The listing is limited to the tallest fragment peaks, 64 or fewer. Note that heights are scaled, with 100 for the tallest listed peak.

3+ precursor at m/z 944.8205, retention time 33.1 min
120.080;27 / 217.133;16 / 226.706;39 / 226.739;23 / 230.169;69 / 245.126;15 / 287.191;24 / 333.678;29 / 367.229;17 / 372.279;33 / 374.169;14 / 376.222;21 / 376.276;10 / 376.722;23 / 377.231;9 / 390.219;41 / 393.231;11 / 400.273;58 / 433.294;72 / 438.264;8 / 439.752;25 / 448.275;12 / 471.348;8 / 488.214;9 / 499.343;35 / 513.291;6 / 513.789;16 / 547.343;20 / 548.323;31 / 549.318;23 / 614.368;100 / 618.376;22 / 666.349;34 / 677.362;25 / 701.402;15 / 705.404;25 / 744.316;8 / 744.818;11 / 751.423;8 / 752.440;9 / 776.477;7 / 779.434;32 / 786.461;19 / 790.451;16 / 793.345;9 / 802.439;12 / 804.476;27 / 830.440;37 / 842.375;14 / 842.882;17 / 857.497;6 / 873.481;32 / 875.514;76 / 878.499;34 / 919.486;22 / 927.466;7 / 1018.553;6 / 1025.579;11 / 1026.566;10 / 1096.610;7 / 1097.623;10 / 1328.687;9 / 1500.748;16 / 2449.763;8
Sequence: [+229.1629]-HAGGNIVFASGSPFENVELEN[+0.9840]GK[+229.1629], probability 0.98
Monoisotopic mass: 2831.4496 Da; Error: -3.5 ppm; Intensity explained: 40%; Bond coverage: 14 of 22; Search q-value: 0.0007; Neutral mass: 2831.440 Da; Order not shown by the fragments: G3-N5, S10-N16
Peak labels:
imm. F: 120.080
tag ion: 230.169
b5++: 333.678
b1: 367.229
internal-PFE: 374.169
y1: 376.276
b6++: 390.219
y2: 433.294
b2: 438.264
b7++: 439.752
internal-PFEN: 488.214
b8++: 513.291
y3: 548.323
y3 iso1: 549.318
b5: 666.349
y4: 677.362
b6: 779.434
y5: 790.451
b7: 878.499
y6: 919.486
y7: 1018.553
b8: 1025.579
b8 iso1: 1026.566
b9: 1096.610

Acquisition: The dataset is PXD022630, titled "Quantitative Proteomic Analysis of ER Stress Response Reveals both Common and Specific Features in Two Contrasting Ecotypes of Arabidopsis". The sample analysed here came from Arabidopsis thaliana. Sample conditions: material: whole seedlings. The proteins underwent trypsin digestion. MS/MS on Q Exactive, fragmentation by HCD.